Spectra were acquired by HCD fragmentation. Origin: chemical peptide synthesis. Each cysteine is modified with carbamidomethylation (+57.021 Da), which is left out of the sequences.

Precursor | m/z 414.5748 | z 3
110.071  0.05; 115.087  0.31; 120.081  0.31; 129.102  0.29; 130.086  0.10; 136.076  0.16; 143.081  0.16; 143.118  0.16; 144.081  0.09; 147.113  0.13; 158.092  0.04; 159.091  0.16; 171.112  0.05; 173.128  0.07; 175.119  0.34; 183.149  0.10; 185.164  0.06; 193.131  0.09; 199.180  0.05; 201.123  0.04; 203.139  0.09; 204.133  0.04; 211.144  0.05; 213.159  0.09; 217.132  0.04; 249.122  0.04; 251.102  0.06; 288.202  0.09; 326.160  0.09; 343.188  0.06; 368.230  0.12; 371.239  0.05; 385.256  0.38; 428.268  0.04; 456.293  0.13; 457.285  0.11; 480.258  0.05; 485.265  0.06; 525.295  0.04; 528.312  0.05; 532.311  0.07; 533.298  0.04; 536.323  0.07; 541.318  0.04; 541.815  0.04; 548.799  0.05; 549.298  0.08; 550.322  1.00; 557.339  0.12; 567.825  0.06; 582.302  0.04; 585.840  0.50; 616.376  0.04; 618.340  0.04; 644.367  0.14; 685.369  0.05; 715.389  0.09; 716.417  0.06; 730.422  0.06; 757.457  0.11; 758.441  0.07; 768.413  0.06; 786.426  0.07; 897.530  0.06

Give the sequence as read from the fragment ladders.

A precursor at m/z 414.5748 with charge 3+ means a neutral mass of 1240.703 Da.

Reading the y ions from the C-terminus, with water plus a proton (19.018) as the start:
y1 175.119: +156.101 = R
y2 288.202: +113.083 = L/I
y3 385.256: +97.054 = P
y4 456.293: +71.037 = A
y5 557.339: +101.046 = T
y6 644.367: +87.028 = S
y7 757.457: +113.090 = L/I
The gap from the last y ion to the whole peptide (MH+) is 484.25, which corresponds to a gap, not read here

b ladder, read from the N-terminal end, beginning with a proton (1.007):
b2 143.081: +142.074 = maybe A + A
b4 485.265: +342.184 = possibly R + W
b? 786.426: +301.161 = a gap, not read here

Combined: <gap 142.074><gap 342.184>LSTAPLR. These steps give only the mass of each gap. L is written for L/I.

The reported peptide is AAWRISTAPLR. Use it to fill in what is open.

142.074 = AA (calculated 142.074)
342.184 = WR (calculated 342.180)
Total: 1240.704 Da calculated, 1240.703 Da from the precursor.

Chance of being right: 0.99
Fragment ions: 175.119: y1, 288.202: y2, 385.256: y3, 193.131: y3(2+), 456.293: y4, 557.339: y5, 644.367: y6, 757.457: y7, 457.285: y8(2+), 550.322: y9(2+), 585.840: y10(2+), 143.081: b2, 485.265: b4, 786.426: b7, 158.092: y1-NH3, 368.230: y3-NH3, 541.318: y9-H2O(2+), 768.413: b7-H2O, 525.295: b10-H2O(2+), 115.087: a2, 173.128: IS-CO internal, 183.149: PL-CO internal, 201.123: IS internal, 211.144: PL internal, 343.188: WR internal, 159.091: W immonium, 541.815: y9-H2O(2+) M+1